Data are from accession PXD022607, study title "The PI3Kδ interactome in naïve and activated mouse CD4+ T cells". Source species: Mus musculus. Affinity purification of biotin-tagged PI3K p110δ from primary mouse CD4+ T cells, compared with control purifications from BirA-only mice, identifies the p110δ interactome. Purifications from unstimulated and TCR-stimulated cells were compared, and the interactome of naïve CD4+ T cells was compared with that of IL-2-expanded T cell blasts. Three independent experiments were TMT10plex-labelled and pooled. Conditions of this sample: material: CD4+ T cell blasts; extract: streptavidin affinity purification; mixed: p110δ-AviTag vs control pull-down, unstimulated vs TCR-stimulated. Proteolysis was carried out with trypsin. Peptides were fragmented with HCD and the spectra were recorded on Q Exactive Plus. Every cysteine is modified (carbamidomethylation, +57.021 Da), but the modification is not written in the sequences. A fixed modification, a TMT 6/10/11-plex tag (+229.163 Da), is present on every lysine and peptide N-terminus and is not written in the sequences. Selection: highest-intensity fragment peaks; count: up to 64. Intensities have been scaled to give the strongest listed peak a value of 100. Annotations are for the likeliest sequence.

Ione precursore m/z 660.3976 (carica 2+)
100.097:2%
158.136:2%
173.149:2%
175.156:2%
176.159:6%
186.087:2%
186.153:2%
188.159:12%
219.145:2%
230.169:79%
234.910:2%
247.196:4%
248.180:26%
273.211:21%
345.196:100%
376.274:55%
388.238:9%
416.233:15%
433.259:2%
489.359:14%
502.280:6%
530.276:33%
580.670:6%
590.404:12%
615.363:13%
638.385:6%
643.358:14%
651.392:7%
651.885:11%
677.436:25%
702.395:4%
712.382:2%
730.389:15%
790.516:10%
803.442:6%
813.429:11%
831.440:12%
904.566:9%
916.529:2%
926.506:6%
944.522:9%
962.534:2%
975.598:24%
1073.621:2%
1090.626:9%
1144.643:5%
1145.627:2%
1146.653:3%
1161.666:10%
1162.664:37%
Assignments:
mz,ion
376.274,y1
489.359,y2
590.404,y3
677.436,y4
790.516,y5
904.566,y6
975.598,y7
345.196,b1
416.233,b2
530.276,b3
643.358,b4
730.389,b5
831.440,b6
944.522,b7
712.382,b5-H2O
813.429,b6-H2O
926.506,b7-H2O
388.238,a2
502.280,a3
615.363,a4
702.395,a5
803.442,a6
916.529,a7
651.392,parent-H2O 2+
651.885,parent-NH3 2+
186.087,internal-AN
230.169,intact tag
Best match: N[Deamidated]ANLSTIK (prob. 0.99)
Formula: C52[13C]8H104N12[15N]2O18
Precursor mass error: -4.2 ppm
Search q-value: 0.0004
Observed mass: 1318.781 Da
Order taken from the database: none